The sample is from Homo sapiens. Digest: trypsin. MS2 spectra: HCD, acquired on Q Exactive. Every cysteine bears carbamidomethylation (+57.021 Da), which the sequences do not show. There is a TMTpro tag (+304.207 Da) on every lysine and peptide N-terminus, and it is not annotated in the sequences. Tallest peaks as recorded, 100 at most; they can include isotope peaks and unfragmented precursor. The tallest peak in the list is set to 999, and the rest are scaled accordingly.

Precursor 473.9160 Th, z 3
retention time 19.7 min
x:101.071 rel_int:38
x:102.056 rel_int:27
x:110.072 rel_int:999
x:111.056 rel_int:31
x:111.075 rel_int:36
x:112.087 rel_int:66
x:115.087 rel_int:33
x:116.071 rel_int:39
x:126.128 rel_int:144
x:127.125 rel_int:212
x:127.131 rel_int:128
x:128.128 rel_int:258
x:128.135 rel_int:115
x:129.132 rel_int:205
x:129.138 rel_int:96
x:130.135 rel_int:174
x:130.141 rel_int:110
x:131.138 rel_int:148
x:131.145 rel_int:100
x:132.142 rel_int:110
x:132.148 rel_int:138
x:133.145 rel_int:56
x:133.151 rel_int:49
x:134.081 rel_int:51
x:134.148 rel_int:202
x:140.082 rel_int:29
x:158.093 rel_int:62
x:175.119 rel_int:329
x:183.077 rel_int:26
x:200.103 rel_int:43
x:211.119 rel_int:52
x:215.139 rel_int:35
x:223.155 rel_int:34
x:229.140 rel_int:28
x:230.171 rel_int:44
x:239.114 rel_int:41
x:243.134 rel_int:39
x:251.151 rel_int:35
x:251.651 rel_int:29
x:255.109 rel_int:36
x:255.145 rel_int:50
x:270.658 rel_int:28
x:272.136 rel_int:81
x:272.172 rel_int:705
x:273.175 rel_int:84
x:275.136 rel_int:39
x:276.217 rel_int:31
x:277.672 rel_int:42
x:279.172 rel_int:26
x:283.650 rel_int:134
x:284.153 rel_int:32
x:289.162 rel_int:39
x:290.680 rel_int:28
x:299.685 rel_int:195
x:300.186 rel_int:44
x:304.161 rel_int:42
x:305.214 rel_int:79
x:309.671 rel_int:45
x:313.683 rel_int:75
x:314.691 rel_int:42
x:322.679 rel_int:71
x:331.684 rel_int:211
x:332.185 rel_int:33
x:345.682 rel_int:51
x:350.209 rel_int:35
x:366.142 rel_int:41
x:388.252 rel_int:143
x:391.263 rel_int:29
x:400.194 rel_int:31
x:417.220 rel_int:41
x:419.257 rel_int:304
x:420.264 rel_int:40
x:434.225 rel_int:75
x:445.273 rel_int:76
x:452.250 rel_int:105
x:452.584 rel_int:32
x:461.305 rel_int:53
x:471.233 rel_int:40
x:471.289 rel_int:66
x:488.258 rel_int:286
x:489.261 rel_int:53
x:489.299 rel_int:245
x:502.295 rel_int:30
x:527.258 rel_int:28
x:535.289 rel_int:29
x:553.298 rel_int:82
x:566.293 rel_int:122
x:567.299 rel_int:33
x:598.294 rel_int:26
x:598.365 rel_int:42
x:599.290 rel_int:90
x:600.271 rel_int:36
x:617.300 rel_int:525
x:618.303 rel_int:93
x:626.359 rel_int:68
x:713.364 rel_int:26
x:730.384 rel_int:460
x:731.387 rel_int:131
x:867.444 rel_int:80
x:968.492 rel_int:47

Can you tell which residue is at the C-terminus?
R (arginine).

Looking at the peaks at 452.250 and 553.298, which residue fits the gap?
The match is threonine (T): gap 101.048, residue mass 101.048.

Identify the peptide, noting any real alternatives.
  M(+15.99)THLEAQNR (0.99)

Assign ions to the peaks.
110.072 (immonium H), 617.300 (y5), 730.384 (y6), 175.119 (y1), 488.258 (y4), 128.128 (reporter), 489.299 (b2-CH4SO), 127.125 (reporter), 129.132 (reporter), 134.148 (reporter), 130.135 (reporter), 131.138 (reporter), 126.128 (reporter), 132.148 (reporter), 731.387 (y6 iso1), 127.131 (reporter), 566.293 (b7++), 128.135 (reporter), 132.142 (reporter), 130.141 (reporter), 452.250 (b1), 131.145 (reporter), 129.138 (reporter), 618.303 (y5 iso1), 599.290 (y5-H2O), 553.298 (b2), 272.136 (y2-NH3), 867.444 (y7), 305.214 (tag ion), 434.225 (y7++), 626.359 (b3-CH4SO), 112.087 (immonium R-NH3), 158.093 (y1-NH3), 133.145 (reporter), 489.261 (y4 iso1), 211.119 (internal TH-CO), 345.682 (b3++), 133.151 (reporter), 968.492 (y8), 200.103 (internal AQ), 239.114 (internal TH), 417.220 (y3), 471.233 (y4-NH3), 243.134 (internal LE), 289.162 (y2), 101.071 (immonium Q), 600.271 (y5-NH3), 111.075 (immonium H iso1), 251.151 (internal HL), 215.139 (internal LE-CO), 223.155 (internal HL-CO), 452.584 (precursor-CH4SO+++), 400.194 (y3-NH3), 535.289 (b2-H2O), 102.056 (immonium E), 713.364 (y6-NH3)

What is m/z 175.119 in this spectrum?
Ion y1 is the peak at m/z 175.119: the last residue (R), charge 1+.

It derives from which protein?
PDZ and LIM domain protein 1 (PDLIM1, O00151), residues 61 to 69; number of other genes with the same peptide: 1.

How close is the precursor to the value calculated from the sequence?
The m/z calculates to 473.9160, so the error is +0.1 ppm.